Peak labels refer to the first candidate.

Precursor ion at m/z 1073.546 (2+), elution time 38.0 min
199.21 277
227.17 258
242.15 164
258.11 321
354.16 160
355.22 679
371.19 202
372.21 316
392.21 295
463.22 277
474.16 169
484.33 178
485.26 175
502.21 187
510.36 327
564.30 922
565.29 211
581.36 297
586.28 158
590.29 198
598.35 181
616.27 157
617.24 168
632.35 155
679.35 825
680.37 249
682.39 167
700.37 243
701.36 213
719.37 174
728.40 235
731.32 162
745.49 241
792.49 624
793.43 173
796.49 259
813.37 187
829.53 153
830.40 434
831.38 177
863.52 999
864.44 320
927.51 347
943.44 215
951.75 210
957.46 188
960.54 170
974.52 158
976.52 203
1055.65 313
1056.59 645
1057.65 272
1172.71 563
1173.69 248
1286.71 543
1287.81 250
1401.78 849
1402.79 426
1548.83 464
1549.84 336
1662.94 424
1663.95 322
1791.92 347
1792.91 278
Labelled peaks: 392.21 [y_3 +NMK], 463.22 [y_4 +A], 564.30 [y_5 +T], 679.35 [y_6 +D], 792.49 [y_7 +L], 863.52 [y_8 +A], 976.52 [y_9 +I], 1172.71 [y_11 +VP], 1286.71 [y_12 +N], 1401.78 [y_13 +D], 1548.83 [y_14 +F], 1662.94 [y_15 +N], 1791.92 [y_16 +E], 960.54 [y_17++ +Q], 227.17 [b_2 +IL], 355.22 [b_3 +Q], 484.33 [b_4 +E], 598.35 [b_5 +N], 745.49 [b_6 +F], 974.52 [b_8 +DN], 951.75 [y_17-H2O++], 581.36 [b_5-NH3], 728.40 [b_6-NH3], 957.46 [b_8-NH3], 199.21 [a_2], 1055.65 [b_9-H2O or y_10-H2O], 1056.59 [b_9-NH3 or y_10-NH3], 565.29 [y_5 isotope], 680.37 [y_6 isotope], 793.43 [y_7 isotope], 864.44 [y_8 isotope], 1173.69 [y_11 isotope], 1287.81 [y_12 isotope], 1402.79 [y_13 isotope], 1549.84 [y_14 isotope], 1663.95 [y_15 isotope], 1792.91 [y_16 isotope]
Sequences that fit:
  ILQENFDNVPIALDTANMK (50%)
  LLQENFDNVPIALDTANMK (50%)
I/L variants: identical fragment masses.

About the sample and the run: Sample details: organism: enrichment culture (Acetobacterium wieringae and Comamonas sp.); material: cells; medium: H2/bicarbonate minimal medium; treatment: no isoprene; time: 10 days. Proteolysis was carried out with trypsin. The peptide ions were fragmented by HCD; the mass spectrometer was Orbitrap Fusion Lumos. Fragment masses are of low resolution, good to about 0.5 m/z.